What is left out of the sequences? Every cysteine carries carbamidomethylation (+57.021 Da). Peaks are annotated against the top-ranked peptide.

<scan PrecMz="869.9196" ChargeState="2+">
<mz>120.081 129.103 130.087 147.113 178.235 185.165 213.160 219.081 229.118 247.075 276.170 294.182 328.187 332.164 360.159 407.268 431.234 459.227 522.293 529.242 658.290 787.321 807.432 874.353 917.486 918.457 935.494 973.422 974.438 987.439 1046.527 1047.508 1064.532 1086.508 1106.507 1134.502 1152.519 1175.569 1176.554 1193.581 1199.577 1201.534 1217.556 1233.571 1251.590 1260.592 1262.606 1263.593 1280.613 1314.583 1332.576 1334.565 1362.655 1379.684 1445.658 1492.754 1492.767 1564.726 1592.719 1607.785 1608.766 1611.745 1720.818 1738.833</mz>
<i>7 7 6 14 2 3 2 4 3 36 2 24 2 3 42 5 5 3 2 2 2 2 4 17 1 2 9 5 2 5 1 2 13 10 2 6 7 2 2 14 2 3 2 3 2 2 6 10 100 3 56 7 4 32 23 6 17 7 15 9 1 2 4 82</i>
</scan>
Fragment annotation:
120.08: imm F
129.10: y1-H2O
130.09: y1-NH3
147.11: y1
185.17: internal-LV-CO
213.16: internal-LV
219.08: a2
229.12: internal-DL
247.08: b2
276.17: y2-H2O
294.18: y2
328.19: internal-DLV
332.16: a3
360.16: b3
407.27: y3
431.23: a4
459.23: b4
522.29: y4
807.43: y6
917.49: y7-H2O
935.49: y7
1046.53: y8-H2O
1047.51: y8-NH3
1064.53: y8
1175.57: y9-H2O
1176.55: y9-NH3
1193.58: y9
1217.56: b10
1262.61: y10-H2O
1263.59: y10-NH3
1280.61: y10
1332.58: b11
1362.66: y11-NH3
1379.68: y11
1445.66: b12
1492.77: y12
1564.73: a13
1592.72: b13
1607.79: y13
1738.83: parent
Best match: MDLVSEEQREDIFK 99%
Intensity explained: 86%
Bond coverage: 12 of 13
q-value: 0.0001
Protein: Ras-related GTP-binding protein A (LOC113492867, A0A7E5VDJ3)
Protein positions: 124-137
Stretches of unproven order: R9-E10

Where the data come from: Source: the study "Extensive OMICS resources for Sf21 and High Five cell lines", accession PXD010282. Species in the dataset: Spodoptera frugiperda and Trichoplusia ni. Sample conditions: strain: High Five; material: cells; extract: tryptic peptides, high pH reversed-phase prefractionated; method: MaxQuant Andromeda peak list, HCD FTMS. Digestion protease: trypsin. Processing: isotope clusters collapsed and converted to charge 1; other peaks left as measured.